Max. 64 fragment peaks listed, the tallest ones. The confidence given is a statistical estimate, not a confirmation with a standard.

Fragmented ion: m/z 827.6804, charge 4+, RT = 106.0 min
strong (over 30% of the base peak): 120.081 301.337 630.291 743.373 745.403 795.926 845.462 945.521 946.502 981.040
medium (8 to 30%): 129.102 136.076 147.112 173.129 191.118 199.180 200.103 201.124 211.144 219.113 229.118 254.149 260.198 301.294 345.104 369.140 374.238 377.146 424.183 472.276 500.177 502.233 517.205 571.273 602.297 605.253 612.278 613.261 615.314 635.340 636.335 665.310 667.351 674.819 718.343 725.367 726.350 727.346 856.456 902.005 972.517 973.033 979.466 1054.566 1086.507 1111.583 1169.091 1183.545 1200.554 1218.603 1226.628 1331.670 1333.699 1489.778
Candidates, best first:
- QAADMILLDDNFASIVTGVEEGRLIFDNLK | 0.99
PTMs: none; Calculated monoisotopic mass: 3306.6806 Da; Precursor error: +3.6 ppm; Bond coverage: 19 of 29; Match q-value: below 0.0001; Residues the ladder does not order: Q1-A2, A3-M5, G18-V19, E20-I25, F26-D27
Fragment matches: y17^2+ = 945.52, imm(F) = 120.08, y15^2+ = 845.46, y18^2+ = 981.04, y14^2+ = 795.93, y13^2+ = 745.40, b6 = 630.29, b7 = 743.37, b4-NH3 = 369.14, y3 = 374.24, y16^2+ = 902.01, b5-NH3 = 500.18, b6-NH3 = 613.26, y1 = 147.11, b5 = 517.21, y22^2+ = 1226.63, SI internal = 201.12, y5 = 636.34, y19^2+ = 1054.57, y18-NH3^2+ = 972.52, b11-NH3 = 1183.55, b11 = 1200.55, b7-H2O = 725.37, DDN internal = 345.10, SI-CO internal = 173.13, y20^2+ = 1111.58, y2 = 260.20, DNF internal = 377.15, a6 = 602.30, y1-H2O = 129.10, y11^2+ = 667.35, b8 = 856.46, FA internal = 219.11, y11 = 1333.70, y13 = 1489.78, b2 = 200.10, LD internal = 229.12, b7-NH3 = 726.35, y21^2+ = 1169.09, b6-H2O = 612.28, b10 = 1086.51, FA-CO internal = 191.12

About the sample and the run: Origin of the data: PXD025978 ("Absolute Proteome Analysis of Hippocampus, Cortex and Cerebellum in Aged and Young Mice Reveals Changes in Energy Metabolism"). The sample material stems from Mus musculus. Brain regions lysed in SDS; MED FASP digestion with LysC then trypsin without cysteine alkylation; LC-MS/MS on Q Exactive HF; MaxQuant analysis with total protein approach quantification. The sample: strain: C57BL/10J; extract: SDS lysate, MED FASP LysC and trypsin digest. The proteins were cleaved with trypsin. The peptide ions were fragmented by HCD; the mass spectrometer was Q Exactive HF.